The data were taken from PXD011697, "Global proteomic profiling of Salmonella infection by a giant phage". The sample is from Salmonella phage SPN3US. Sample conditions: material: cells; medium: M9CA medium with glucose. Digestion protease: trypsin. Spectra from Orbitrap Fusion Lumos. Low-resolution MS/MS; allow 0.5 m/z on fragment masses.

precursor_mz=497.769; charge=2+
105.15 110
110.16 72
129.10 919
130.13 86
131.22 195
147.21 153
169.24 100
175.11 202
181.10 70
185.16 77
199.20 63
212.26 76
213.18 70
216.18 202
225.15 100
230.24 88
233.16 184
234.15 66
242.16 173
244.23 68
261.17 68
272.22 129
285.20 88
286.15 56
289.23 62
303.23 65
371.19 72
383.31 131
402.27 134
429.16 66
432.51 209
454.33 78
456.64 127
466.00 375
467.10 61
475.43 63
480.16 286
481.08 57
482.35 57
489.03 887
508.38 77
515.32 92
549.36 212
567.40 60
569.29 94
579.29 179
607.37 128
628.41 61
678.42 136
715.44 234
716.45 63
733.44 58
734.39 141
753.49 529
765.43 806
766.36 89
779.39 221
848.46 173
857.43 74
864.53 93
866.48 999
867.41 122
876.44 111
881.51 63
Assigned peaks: y1 = 175.11 | y3 = 402.27 | y4 = 549.36 | y5 = 678.42 | y6 = 765.43 | y6(2+) = 383.31 | y7 = 866.48 | b2 = 230.24 | y2-NH3 = 272.22 | y7-H2O = 848.46 | b2-H2O = 212.26 | b4-NH3 = 429.16 | p-H2O(2+) = 489.03 | y6 M+1 = 766.36 | y7 M+1 = 867.41
Top candidate: KTSEFLNR
Est. probability: 99%
Molecular formula: C43H71N13O14
Monoisotopic mass: 993.5243 Da
Observed mass: 993.523 Da
Order not shown by the fragments: L6-N7